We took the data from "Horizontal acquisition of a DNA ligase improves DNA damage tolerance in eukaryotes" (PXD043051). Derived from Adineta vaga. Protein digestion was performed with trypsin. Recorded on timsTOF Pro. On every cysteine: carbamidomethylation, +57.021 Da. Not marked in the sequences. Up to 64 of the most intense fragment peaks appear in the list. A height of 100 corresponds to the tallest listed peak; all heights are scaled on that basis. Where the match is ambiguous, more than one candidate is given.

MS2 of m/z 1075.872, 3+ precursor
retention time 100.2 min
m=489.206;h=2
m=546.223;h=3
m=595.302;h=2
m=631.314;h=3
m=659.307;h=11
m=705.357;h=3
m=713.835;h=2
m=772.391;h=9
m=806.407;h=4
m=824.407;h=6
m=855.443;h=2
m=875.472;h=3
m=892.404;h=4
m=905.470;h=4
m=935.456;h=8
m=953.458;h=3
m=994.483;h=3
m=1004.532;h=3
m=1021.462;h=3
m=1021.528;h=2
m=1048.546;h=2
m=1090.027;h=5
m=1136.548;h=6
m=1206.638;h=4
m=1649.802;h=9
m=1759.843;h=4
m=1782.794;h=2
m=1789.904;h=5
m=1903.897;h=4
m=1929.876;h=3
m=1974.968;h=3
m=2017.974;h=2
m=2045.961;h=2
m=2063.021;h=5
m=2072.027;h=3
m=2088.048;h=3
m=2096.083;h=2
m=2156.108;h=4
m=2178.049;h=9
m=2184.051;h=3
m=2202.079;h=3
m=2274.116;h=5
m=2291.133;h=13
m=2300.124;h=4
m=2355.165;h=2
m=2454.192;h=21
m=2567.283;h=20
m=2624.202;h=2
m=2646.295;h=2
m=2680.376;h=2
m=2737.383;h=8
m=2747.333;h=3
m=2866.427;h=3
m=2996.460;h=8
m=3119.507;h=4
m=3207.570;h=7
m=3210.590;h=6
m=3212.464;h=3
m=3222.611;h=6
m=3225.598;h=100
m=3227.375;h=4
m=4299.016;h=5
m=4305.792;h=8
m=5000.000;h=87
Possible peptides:
- IDMEGILYLDCIGRPVELWEIDLFCR (confidence 50%)
- VEMEGILYLDCIGRPVELWEIDLFCR (confidence 40%)
Another sequence also explains some of the peaks.
Neutral mass: 3224.594 Da
Fragment assignments (best match): 3225.598 (prec), 2454.192 (y19), 2567.283 (y20), 2291.133 (y18), 659.307 (b6), 772.391 (b7), 2178.049 (y17), 1649.802 (b14), 935.456 (b8), 2737.383 (y22), 2063.021 (y16), 1789.904 (y14), 2274.116 (b19), 1974.968 (b17), 2866.427 (y23), 2088.048 (b18), 631.314 (a6), 546.223 (b5), 2680.376 (y21), 489.206 (b4), 595.302 (y4), 1048.546 (b9)